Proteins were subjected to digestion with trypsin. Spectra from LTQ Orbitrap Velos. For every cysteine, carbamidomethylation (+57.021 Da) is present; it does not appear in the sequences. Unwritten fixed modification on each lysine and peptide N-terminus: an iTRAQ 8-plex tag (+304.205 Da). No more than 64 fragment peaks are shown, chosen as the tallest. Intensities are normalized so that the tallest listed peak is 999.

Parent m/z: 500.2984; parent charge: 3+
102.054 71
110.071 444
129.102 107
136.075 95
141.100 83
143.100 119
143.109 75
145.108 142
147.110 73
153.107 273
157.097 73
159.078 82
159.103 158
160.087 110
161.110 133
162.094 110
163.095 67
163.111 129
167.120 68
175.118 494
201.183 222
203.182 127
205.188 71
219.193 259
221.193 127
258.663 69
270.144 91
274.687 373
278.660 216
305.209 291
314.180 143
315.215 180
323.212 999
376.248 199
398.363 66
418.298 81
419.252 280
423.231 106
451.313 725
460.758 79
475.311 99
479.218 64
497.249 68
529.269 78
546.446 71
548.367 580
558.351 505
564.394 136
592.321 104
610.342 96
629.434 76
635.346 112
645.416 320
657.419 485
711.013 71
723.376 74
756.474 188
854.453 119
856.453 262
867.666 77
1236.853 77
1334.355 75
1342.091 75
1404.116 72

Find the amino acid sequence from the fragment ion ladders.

The 3+ precursor at m/z 500.2984 corresponds to a neutral mass of 1497.873 Da.

The y-ion series, read from the C-terminus, with a start of 19.018 (water plus a proton):
y1 451.313: +432.295 = K(+304.21)
y2 548.367: +97.054 = P
y3 645.416: +97.049 = P
MH+ - last y ion: 853.46 = a gap, not read here

The b ladder begins at 1.007 (a proton) and is read from the N-terminus:
b1 376.248: +375.241 = A with the terminal +304.21
b2 475.311: +99.063 = V
b ion 854.453: +379.142 = a gap, not read here
Spacing between the final b ion and MH+ minus water: 626.42 = a gap, not read here

That gives AV[379.142 Da]PPK; these steps do not settle the rest.

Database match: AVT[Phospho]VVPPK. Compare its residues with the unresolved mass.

T[Phospho]VV accounts for the 379.142 gap (calc. 379.151).
Whole peptide: calculated 1497.878 Da, measured 1497.873.

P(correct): 0.99
Ion assignments:
y2^2+	274.687
cleaved tag	305.209
y3^2+	323.212
b1	376.248
y1	451.313
b2	475.311
int. VT[Phospho]VV	479.218
y2	548.367
b3-H3PO4	558.351
y3	645.416
b4-H3PO4	657.419
b5-H3PO4	756.474
b5	854.453